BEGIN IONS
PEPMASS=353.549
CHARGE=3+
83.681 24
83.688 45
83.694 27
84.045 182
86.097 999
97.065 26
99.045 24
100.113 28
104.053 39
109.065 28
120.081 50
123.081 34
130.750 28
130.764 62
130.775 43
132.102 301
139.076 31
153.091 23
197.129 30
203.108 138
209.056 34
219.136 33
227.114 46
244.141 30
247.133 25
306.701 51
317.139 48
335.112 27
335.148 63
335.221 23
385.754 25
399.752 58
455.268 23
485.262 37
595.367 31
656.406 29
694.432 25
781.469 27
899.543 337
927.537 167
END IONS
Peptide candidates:
#1 SRVIRVSEL (0.98)
Calculated mass: 1057.6244 Da
Explained intensity: 69%
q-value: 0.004
Protein: Kinesin-like protein KIF20B (KIF20B, Q96Q89)
Protein positions: 368-376
Precursor neutral mass: 1057.625 Da
Stretches of unproven order: S1-R2, V3-R5, V6-S7
Fragment matches: {"y1": 132.102, "b2": 244.141, "b5 2+": 306.701, "b7 2+": 399.752, "b8": 927.537, "b2-NH3": 227.114, "b5-NH3": 595.367, "b6-NH3": 694.432, "b7-NH3": 781.469, "b8-H2O 2+": 455.268, "a8": 899.543, "imm. E-H2O": 84.045, "imm. L/I": 86.097}

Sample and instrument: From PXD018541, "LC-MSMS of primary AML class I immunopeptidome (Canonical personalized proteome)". The sample was taken from Homo sapiens. Was there a digestion step? No, the peptides were measured without protease treatment. The experiment used Q Exactive HF as its mass spectrometer.